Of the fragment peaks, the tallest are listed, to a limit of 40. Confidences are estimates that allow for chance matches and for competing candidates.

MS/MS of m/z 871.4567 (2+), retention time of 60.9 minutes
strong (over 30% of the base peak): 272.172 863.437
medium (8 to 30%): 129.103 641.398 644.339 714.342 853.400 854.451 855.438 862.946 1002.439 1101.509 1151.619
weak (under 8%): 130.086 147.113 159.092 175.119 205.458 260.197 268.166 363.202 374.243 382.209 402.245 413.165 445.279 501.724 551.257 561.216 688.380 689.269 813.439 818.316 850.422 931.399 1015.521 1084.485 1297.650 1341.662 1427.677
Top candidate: NHDH[Carbamidomethyl]QEIAVPVANLK (prob. 50%) or NH[Carbamidomethyl]DHQEIAVPVANLK (prob. 25%) or [Carbamidomethyl]-NHDHQEIAVPVANLK (prob. 10%)
Positional isomers that this scan does not fully resolve.
Peak identities for the first candidate:
1101.51 → b9
641.40 → y6
862.95 → parent-NH3^2
1002.44 → b8
129.10 → y1-H2O
931.40 → b7
382.21 → internal PVAN
445.28 → y4
501.72 → b8^2
551.26 → b9^2
818.32 → b6
147.11 → y1
689.27 → b5
374.24 → y3
260.20 → y2
561.22 → b4
268.17 → internal AVP
1084.49 → b9-NH3
130.09 → y1-NH3
688.38 → y12^2

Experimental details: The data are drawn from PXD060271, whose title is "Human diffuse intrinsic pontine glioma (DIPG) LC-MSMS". Source species: Homo sapiens. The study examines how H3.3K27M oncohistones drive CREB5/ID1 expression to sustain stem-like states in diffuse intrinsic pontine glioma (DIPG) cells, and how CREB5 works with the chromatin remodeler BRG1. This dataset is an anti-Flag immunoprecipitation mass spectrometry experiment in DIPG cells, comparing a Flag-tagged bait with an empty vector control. Enzyme: trypsin. Fragment spectra were generated by HCD and measured on Q Exactive HF.